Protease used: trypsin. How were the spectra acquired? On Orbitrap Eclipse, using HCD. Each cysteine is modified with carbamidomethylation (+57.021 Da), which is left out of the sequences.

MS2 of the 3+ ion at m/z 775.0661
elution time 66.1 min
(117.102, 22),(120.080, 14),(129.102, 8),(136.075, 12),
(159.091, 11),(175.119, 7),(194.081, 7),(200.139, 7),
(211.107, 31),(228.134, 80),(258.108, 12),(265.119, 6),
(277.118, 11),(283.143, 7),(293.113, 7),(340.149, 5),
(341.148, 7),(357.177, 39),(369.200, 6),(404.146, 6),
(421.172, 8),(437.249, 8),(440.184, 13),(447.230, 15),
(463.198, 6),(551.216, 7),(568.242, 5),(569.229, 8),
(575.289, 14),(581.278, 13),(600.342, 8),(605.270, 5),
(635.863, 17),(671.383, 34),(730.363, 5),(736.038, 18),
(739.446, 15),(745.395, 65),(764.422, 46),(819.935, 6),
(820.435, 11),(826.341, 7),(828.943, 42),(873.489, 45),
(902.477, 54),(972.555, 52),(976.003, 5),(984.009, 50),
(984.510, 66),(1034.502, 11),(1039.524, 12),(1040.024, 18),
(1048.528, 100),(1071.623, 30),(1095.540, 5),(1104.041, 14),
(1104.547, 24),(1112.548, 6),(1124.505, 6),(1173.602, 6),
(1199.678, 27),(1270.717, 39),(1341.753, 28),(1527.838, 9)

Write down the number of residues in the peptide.
It has 20 residues.

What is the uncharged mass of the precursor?
Evaluating 3 × (m/z − 1.00728) gives 2322.176 Da.

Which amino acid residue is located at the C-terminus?
Arginine [R].

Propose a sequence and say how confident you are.
VQEYFEWAAQVVKGLQGTNR (confident)

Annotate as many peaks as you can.
1048.528 = y18(2+) | 228.134 = b2 | 984.510 = y17(2+)+i | 745.395 = y7 | 902.477 = y16(2+) | 972.555 = y9 | 984.009 = y17(2+) | 764.422 = y14(2+) | 873.489 = y8 | 828.943 = y15(2+) | 357.177 = b3 | 1270.717 = y12 | 671.383 = y13(2+) | 211.107 = b2-NH3 | 1071.623 = y10 | 1341.753 = y13 | 1199.678 = y11 | 1104.547 = y19-NH3(2+)+i | 1040.024 = y18-NH3(2+) | 635.863 = y12(2+) | 447.230 = y4 | 575.289 = y5 | 1104.041 = y19-NH3(2+) | 120.080 = imm. F | 440.184 = internal EYF | 258.108 = internal QE | 1039.524 = y18-H2O(2+) | 136.075 = imm. Y | 277.118 = internal FE | 820.435 = y15-NH3(2+) | 159.091 = imm. W | 1527.838 = y14 | 600.342 = y11(2+) | 421.172 = internal QEY | 437.249 = y8(2+) | 200.139 = a2 | 293.113 = internal EY | 175.119 = y1 | 265.119 = internal EY-CO | 819.935 = y15-H2O(2+) | 463.198 = internal FEW | 1124.505 = b9 | 340.149 = b3-NH3 | 568.242 = internal QEYF

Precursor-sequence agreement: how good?
Error in ppm: +0.3 (calculated m/z 775.0658).

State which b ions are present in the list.
b2, b3 and b9.

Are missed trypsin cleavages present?
The number of missed sites is 1: after K13.

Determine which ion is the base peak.
m/z 1048.528 is y18(2+): the last 18 residues (EYFEWAAQVVKGLQGTNR), charge 2+.